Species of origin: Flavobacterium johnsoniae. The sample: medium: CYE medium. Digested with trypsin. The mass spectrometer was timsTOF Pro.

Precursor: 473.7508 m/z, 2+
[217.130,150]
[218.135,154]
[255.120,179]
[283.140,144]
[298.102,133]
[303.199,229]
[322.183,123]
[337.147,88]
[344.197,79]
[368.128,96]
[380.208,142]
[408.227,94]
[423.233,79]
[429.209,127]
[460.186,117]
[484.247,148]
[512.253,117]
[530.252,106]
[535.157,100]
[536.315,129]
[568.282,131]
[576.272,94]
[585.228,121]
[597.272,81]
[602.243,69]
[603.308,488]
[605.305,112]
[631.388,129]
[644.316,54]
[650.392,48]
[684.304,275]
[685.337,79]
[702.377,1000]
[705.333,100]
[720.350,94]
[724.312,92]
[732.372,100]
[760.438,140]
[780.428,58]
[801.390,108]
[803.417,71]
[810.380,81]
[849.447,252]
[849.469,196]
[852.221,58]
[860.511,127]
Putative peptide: PFVGENGVK
Confidence: 0.98
Also possible: n/a
Mods: none | Calculated monoisotopic mass: 945.4920 Da | Explained intensity: 40% | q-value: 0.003 | Precursor neutral mass: 945.487 Da | Specificity: one end was not made by the enzyme
Annotation: a2+ (217.130), y3+ (303.199), b3+ (344.197), b5-H2O+ (512.253), b5+ (530.252), y6+ (603.308), b7-NH3+ (684.304), y7+ (702.377), y8+ (849.447)